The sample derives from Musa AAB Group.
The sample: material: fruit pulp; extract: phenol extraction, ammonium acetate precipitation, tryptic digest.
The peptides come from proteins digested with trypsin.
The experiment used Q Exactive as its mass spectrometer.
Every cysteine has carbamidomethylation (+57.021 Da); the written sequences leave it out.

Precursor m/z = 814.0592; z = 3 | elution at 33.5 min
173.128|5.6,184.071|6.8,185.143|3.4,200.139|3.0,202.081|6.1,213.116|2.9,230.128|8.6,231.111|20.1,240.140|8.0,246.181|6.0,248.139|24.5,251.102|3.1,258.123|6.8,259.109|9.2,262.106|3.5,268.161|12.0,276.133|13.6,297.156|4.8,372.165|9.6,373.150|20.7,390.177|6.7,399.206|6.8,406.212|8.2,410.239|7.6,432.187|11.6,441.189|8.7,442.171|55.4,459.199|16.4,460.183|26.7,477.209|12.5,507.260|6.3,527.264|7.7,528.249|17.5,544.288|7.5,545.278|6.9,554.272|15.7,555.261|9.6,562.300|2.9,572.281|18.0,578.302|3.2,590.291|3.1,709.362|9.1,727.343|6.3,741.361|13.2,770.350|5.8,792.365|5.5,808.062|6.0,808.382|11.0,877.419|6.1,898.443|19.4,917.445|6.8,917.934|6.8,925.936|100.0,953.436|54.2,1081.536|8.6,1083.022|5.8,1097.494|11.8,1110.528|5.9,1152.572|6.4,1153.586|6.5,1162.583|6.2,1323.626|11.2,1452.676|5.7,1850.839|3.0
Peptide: QFNSIPGIMEGNAKPDYATCVK
Estimated probability: 0.50
Other candidates: QFNSIPGLMEGNAKPDYATCVK (prob. 0.50)
I/L variants: identical fragment masses.
Precursor neutral mass: 2439.156 Da
Peak labels, assuming the first:
925.936: y_17++
953.436: y_8+
460.183: b_4-NH3+
248.139: a_2+
373.150: b_3-NH3+
572.281: b_5-H2O+
528.249: PGIME internal
459.199: b_4-H2O+
276.133: b_2+
741.361: y_6+
477.209: b_4+
1323.626: y_12+
808.382: precursor-NH3+++
372.165: b_3-H2O+
259.109: b_2-NH3+
1081.536: y_9+
406.212: y_3+
184.071: NS-H2O internal
399.206: PGIM internal
258.123: b_2-H2O+
390.177: b_3+
1152.572: y_10+
727.343: b_7-NH3+
507.260: y_4+
202.081: NS internal
877.419: y_16++
246.181: y_2+
808.062: precursor-H2O+++
1083.022: y_20++
1452.676: y_13+
792.365: y_14++
578.302: y_5+
590.291: b_5+
200.139: AK internal
562.300: a_5+